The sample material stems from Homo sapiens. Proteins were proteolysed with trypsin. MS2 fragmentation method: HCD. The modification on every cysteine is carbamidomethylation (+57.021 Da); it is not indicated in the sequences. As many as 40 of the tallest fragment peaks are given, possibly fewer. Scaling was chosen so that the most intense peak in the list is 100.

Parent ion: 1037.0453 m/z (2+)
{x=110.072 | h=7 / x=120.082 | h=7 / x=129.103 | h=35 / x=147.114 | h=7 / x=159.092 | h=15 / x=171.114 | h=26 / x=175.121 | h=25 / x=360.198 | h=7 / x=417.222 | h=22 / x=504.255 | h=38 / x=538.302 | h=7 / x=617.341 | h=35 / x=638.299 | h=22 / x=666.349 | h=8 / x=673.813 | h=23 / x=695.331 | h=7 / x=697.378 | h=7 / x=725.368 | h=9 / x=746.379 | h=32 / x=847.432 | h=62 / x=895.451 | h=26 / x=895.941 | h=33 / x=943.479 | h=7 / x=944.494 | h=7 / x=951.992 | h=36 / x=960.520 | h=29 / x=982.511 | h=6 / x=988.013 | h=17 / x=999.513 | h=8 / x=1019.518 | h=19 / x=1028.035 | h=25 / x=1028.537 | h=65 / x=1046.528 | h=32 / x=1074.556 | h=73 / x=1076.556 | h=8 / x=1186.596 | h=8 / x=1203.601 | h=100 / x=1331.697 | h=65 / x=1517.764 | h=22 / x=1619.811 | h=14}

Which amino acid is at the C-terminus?
R (arginine).

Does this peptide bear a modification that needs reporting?
None to report.

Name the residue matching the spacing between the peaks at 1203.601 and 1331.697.
Gap: 128.096 | Match: lysine (K) | Residue mass: 128.095

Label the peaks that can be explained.
175.12 y(1) +R
360.20 y(3) +GQ
417.22 y(4) +G
504.26 y(5) +S
617.34 y(6) +L
746.38 y(7) +E
847.43 y(8) +T
960.52 y(9) +L
1074.56 y(10) +N
1203.60 y(11) +E
1331.70 y(12) +K
666.35 y(12)^2
1517.76 y(13) +W
895.45 y(16)^2 +GNT
951.99 y(17)^2 +L
171.11 b(2) +VA
999.51 b(9)
943.48 y(9)-17
538.30 b(6)-18
725.37 b(7)-17
982.51 b(9)-17
1028.04 parent-18^2
1028.54 parent-17^2
159.09 Imm-W

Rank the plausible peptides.
- VALGNTWKENLTELSGGQR, 99%

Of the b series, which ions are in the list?
b2 and b9.

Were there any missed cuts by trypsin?
The count is 1, after K8.